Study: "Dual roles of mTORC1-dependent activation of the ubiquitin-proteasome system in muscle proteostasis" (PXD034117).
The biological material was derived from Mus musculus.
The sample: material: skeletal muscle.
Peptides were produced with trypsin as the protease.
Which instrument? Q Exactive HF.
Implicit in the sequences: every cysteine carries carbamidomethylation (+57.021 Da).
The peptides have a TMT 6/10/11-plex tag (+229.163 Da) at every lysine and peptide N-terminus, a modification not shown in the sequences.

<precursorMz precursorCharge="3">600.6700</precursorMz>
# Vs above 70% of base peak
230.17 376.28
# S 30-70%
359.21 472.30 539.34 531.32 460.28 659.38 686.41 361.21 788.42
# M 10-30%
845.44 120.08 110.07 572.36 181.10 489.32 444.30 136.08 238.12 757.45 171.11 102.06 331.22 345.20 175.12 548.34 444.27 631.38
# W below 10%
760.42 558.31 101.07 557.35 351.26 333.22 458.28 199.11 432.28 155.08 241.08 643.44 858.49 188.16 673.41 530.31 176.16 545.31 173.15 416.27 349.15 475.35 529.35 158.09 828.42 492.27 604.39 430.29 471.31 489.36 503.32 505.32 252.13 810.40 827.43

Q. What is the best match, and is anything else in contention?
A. MVAQEGPTAFYK
Confidence: 90%

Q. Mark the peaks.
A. cleaved tag (230.17), y1 (376.28), y2 (539.34), b3 (531.32), b2 (460.28), b4 (659.38), y3 (686.41), b1 (361.21), b5 (788.42), b6 (845.44), imm. F (120.08), internal PT-H2O (181.10), imm. Y (136.08), y4 (757.45), internal VA (171.11), imm. E (102.06), a4 (631.38), a5 (760.42), imm. Q (101.07), a1 (333.22), internal PT (199.11), a2 (432.28), internal GP (155.08), y5 (858.49), b6-NH3 (828.42), a3 (503.32), b6-H2O (827.43)